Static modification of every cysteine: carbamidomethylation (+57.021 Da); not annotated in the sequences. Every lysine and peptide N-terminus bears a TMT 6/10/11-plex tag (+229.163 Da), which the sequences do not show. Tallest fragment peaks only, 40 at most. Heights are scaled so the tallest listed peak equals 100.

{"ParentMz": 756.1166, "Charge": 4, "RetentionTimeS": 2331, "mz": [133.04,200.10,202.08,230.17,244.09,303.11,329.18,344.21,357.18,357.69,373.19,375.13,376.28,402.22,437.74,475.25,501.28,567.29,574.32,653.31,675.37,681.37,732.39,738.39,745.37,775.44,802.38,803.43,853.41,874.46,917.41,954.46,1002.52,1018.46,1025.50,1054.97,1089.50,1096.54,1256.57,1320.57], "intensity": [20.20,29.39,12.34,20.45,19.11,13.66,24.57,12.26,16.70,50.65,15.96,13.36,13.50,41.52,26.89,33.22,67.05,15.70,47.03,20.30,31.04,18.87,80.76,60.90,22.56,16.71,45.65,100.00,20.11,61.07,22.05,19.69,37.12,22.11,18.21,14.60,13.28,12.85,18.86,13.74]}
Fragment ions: imm. C(cam) = 133.04, internal-AQ = 200.10, cleaved tag = 230.17, internal-DGA = 244.09, internal-CAA = 303.11, internal-VTGA = 329.18, b1 = 344.21, internal-DGAI = 357.18, y6^2 = 373.19, internal-QMD = 375.13, b2 = 475.25, y4 = 501.28, b3 = 574.32, b4 = 675.37, y6-CH4SO = 681.37, b5 = 732.39, y7-CH4SO = 738.39, y6 = 745.37, a6 = 775.44, y7 = 802.38, b6 = 803.43, y8-CH4SO = 853.41, b7 = 874.46, y8 = 917.41, y9-CH4SO = 954.46, b8 = 1002.52, y9 = 1018.46, y10-CH4SO = 1025.50, y10 = 1089.50, y11-CH4SO = 1096.54, y12-CH4SO = 1256.57, y12 = 1320.57
Top candidate: NMVTGAAQMDGAILVCAATDGPM(+15.99)PQTR (firm, 99%)
Modified residues: oxidation on M23; Formula: C121[13C]4H210N35[15N]O42S4; Mass error: -0.6 ppm; Matched intensity: 83%; From protein: Elongation factor Tu (tuf, A0A0N0ZV85); Location: 91-117; Observed mass: 3020.437 Da; Residues the ladder does not order: M9-V15, C16-A17, P22-M23, P24-R27

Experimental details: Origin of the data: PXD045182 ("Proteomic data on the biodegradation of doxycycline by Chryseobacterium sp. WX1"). This one is from Chryseobacterium sp. P567. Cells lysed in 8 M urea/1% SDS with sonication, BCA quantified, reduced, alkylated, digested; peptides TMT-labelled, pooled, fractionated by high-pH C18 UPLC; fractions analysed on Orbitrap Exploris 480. Sample conditions: strain: WX1; material: cells; time: 24 h; medium: doxycycline degradation medium. Peptides were produced with trypsin as the protease. Acquisition details: instrument Orbitrap Exploris 480, fragmentation HCD.